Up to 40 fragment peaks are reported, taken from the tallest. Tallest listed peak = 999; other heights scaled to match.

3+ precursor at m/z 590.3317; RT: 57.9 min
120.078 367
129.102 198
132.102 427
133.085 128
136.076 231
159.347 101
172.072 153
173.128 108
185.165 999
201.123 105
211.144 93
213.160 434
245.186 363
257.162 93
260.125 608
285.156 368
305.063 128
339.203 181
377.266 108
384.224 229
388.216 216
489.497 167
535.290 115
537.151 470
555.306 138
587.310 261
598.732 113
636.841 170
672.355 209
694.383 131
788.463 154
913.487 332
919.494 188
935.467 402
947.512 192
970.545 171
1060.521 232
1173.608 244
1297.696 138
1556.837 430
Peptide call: VLGNLVLM(+15.99)GALHFKPGS (0.99)
Mods: oxidation on M8; Elemental formula: C81H133N21O21S; Monoisotopic mass: 1767.9706 Da; Backbone bonds with an ion: 10 of 16; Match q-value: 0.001; Protein: G-protein coupled receptor 15 (GPR15, P49685); Residues: 48-64; Species: Homo sapiens
Interpreted peaks: 185.165 is a2; 260.125 is y3; 213.160 is b2; 1556.837 is y15; 285.156 is int(LGN); 120.078 is imm. F; 913.487 is y9; 587.310 is y11²⁺; 1173.608 is y11; 1060.521 is y10; 384.224 is b4; 388.216 is y4; 672.355 is y6; 636.841 is y12²⁺; 172.072 is int(GN); 555.306 is y11-CH4SO²⁺; 535.290 is y5

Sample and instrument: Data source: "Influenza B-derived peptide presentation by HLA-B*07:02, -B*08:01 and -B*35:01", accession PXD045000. Biological source: Homo sapiens. Sample conditions: strain: C1R.B*07:02; material: B-lymphoblastoid cells; genotype: transfected with HLA-B*07:02; treatment: uninfected; extract: HLA class I peptides immunopurified with W6/32 antibody; fraction: pool 3. Data were acquired on peptides that had not been treated with a protease. The peptides were measured on Q Exactive.